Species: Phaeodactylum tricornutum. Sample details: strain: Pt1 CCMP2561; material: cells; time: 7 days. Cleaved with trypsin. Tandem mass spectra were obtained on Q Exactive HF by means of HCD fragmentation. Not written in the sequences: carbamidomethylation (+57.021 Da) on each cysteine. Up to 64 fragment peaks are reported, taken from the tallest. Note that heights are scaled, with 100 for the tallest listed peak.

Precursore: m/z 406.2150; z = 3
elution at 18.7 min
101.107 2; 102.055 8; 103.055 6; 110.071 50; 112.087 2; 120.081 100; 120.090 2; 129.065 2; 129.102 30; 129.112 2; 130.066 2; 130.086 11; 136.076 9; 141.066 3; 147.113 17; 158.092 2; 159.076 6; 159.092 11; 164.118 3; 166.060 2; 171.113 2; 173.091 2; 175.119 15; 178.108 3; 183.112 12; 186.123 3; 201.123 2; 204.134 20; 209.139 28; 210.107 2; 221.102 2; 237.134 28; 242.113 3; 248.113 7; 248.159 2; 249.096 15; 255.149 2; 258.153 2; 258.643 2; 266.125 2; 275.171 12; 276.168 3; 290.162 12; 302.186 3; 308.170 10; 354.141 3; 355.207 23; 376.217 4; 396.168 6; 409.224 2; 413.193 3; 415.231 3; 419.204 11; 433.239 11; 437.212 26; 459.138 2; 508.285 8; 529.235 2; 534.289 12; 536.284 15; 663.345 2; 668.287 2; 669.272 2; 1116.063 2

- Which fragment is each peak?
  m/z 147.113: y1
m/z 204.134: y2
m/z 275.171: y3
m/z 376.217: y4
m/z 433.239: y5
m/z 534.289: y6
m/z 237.134: b2
m/z 308.170: b3
m/z 437.212: b4
m/z 536.284: b5
m/z 129.102: y1-H2O
m/z 130.086: y1-NH3
m/z 186.123: y2-H2O
m/z 415.231: y5-H2O
m/z 258.643: y6-H2O++
m/z 663.345: y7-H2O
m/z 290.162: b3-H2O
m/z 419.204: b4-H2O
m/z 210.107: b4-H2O++
m/z 209.139: a2
m/z 508.285: a5
m/z 129.065: AG internal
m/z 141.066: TG-H2O internal
m/z 159.076: TG internal
m/z 171.113: VA internal
m/z 173.091: TA internal
m/z 101.107: imm. K
m/z 102.055: imm. E
m/z 110.071: imm. H
m/z 120.081: imm. F

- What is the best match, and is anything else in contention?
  {"HVAEVFTGTAGK": "firm"}